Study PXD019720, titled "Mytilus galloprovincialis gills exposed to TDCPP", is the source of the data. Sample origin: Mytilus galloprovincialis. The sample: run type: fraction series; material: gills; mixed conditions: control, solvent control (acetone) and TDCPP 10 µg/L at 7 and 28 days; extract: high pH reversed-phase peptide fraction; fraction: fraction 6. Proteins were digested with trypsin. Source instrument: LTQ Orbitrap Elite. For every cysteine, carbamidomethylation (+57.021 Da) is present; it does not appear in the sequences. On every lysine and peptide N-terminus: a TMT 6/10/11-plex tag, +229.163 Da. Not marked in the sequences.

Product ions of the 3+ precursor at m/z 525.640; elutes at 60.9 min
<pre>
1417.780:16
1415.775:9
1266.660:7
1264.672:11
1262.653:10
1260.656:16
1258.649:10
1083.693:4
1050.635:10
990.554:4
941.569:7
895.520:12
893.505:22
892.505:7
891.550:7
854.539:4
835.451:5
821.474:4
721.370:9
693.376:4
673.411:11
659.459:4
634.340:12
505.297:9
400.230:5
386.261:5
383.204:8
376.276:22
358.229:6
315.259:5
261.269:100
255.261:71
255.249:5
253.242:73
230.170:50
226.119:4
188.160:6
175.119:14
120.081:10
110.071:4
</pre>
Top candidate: GAFESPKPQR
Posterior probability: 90%
Close rivals: n/a
PTMs: only the fixed ones | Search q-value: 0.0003 | Protein: Uncharacterized protein (MGAL_10B051591, A0A8B6F5F5) | Position in protein: 255-264 | Observed mass: 1573.898 Da | Order not shown by the fragments: G1-A2, P6-K7, P8-Q9
Ions assigned: 175.12 is y1 | 400.23 is y3 | 854.54 is y5 | 941.57 is y6 | 358.23 is b2 | 505.30 is b3 | 634.34 is b4 | 721.37 is b5 | 383.20 is y3-17 | 693.38 is a5 | 120.08 is immonium F | 230.17 is cleaved tag